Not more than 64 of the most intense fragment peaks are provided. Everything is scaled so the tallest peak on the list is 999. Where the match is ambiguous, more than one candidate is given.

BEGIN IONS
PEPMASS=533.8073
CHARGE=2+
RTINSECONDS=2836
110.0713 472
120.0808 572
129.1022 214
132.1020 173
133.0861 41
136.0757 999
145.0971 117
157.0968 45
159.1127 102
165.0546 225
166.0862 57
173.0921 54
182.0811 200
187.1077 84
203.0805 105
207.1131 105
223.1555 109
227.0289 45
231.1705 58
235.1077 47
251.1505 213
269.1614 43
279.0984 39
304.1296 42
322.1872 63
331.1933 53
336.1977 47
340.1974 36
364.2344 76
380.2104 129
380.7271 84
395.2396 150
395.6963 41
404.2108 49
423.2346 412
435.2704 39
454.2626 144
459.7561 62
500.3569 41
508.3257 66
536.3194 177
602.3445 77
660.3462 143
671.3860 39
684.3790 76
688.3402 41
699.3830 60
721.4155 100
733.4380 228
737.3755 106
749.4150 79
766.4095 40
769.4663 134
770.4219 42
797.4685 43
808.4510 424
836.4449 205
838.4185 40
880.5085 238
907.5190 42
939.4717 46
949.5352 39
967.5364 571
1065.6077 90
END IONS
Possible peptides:
1. VSFKRSMVL (0.99)
Modified residues: none; Formula: C48H83N13O12S; Monoisotopic mass: 1065.6005 Da; Error: -0.4 ppm; Explained intensity: 31%; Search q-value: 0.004; Residues the ladder does not order: K4-M7
Identified fragments: F immonium 120.0808, y(1) 132.1020, a(2) 159.1127, b(2) 187.1077, y(2) 231.1705, y(6) 733.4380, a(7) 808.4510, b(7) 836.4449, y(7) 880.5085, y(8)-H2O 949.5352, y(8) 967.5364

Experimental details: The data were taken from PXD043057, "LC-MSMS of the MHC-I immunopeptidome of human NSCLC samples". Sample from Homo sapiens. The peptides went into the measurement without being digested by a protease. Instrument = orbitrap.